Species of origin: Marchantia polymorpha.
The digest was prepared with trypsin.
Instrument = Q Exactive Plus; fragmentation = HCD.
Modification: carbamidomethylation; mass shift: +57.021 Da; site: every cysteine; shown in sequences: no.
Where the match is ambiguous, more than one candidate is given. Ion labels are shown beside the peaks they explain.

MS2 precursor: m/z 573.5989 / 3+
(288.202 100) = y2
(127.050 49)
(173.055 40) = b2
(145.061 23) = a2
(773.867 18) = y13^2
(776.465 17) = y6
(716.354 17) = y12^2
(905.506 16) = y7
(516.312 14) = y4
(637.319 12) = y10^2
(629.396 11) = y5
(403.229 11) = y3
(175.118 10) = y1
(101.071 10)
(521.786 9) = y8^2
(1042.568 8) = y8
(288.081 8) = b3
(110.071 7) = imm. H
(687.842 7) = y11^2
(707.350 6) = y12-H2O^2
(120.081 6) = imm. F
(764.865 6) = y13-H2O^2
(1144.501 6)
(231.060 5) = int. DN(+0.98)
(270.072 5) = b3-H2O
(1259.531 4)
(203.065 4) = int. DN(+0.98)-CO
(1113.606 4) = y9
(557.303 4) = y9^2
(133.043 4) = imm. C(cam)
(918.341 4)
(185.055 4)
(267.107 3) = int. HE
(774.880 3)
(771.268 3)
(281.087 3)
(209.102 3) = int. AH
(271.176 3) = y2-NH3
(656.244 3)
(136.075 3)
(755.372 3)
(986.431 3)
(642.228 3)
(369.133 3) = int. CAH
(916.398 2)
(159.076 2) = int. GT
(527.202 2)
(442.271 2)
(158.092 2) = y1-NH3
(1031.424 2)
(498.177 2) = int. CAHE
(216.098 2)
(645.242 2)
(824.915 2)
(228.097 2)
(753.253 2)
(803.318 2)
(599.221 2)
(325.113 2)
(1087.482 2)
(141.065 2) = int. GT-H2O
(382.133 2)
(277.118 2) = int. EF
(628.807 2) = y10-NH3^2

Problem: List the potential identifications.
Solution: GDN(+0.98)GTCAHEFIIDLR, probability 99%

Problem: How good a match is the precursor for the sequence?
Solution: By calculation the m/z is 573.5983, which means an error of +1.1 ppm.

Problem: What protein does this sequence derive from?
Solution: Glycine cleavage system P protein (AXG93_1062s1130, A0A176W5Y8), residues 883 to 897.

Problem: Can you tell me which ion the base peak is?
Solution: The ion at m/z 288.202 is y2, corresponding to the last 2 residues (LR), charge 1+.